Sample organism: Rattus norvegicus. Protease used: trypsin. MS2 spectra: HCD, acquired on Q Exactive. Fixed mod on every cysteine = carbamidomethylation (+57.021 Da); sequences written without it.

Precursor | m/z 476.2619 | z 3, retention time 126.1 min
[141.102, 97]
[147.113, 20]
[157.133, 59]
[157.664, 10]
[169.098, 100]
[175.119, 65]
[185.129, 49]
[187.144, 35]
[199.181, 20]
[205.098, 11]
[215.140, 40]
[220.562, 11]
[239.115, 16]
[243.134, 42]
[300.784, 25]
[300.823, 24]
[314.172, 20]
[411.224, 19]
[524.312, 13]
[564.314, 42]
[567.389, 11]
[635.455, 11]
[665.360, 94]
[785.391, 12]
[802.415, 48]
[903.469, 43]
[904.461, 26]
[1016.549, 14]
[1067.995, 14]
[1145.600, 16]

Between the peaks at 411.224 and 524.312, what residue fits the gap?
A difference of 113.088 is observed; it matches leucine or isoleucine (L/I), residue mass 113.084.

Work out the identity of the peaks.
a2 141.10; int AI-CO 157.13; b2 169.10; y1 175.12; int AI 185.13; int IT-CO 187.14; int IT 215.14; int TH 239.12; int IE 243.13; int AIE 314.17; b4 411.22; b5 524.31; y4 564.31; y5 665.36; y6-NH3 785.39; y6 802.42; y7 903.47; y8 1016.55; y9 1145.60

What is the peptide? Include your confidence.
PAIEITHTFLER, 99%